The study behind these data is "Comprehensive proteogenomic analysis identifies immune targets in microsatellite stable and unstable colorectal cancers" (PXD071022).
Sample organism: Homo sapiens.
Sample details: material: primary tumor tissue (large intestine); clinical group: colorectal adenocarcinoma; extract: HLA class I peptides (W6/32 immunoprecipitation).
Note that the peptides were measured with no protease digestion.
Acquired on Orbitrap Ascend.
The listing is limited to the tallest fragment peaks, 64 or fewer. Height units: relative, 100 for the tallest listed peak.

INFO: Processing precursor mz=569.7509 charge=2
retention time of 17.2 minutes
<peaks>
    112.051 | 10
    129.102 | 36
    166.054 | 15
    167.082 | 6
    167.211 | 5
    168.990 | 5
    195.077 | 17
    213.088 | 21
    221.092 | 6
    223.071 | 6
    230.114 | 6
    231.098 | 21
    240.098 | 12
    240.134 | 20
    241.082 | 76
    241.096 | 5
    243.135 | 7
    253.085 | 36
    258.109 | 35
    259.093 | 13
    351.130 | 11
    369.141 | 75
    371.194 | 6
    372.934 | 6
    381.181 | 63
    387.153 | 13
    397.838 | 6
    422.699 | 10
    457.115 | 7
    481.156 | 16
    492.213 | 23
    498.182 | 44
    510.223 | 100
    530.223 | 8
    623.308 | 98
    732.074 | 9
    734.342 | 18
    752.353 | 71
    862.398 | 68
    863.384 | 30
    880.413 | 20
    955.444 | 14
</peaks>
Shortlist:
- EEQELEKSM(+15.99) (confident, 99%)
Mods: oxidation on M9; Formula: C45H75N11O21S; Theoretical neutral mass: 1137.4860 Da; Precursor mass error: +1.1 ppm; Share of listed intensity explained: 80%; Cleavages seen: 7 of 8; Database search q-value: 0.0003; Observed mass: 1137.487 Da; Residues the ladder does not order: none
Fragment matches: y1+ at 166.05, int EQ-CO at 230.11, a2+ at 231.10, int EQ-H2O at 240.10, b2-H2O+ at 241.08, int EL at 243.14, y2+ at 253.09, int EQ at 258.11, b2+ at 259.09, b3-H2O+ at 369.14, int QEL at 371.19, y3+ at 381.18, b3+ at 387.15, y4-H2O+ at 492.21, b4-H2O+ at 498.18, y4+ at 510.22, y5+ at 623.31, y6-H2O+ at 734.34, y6+ at 752.35, y7-H2O+ at 862.40, y7-NH3+ at 863.38, y7+ at 880.41, b8-H2O+ at 955.44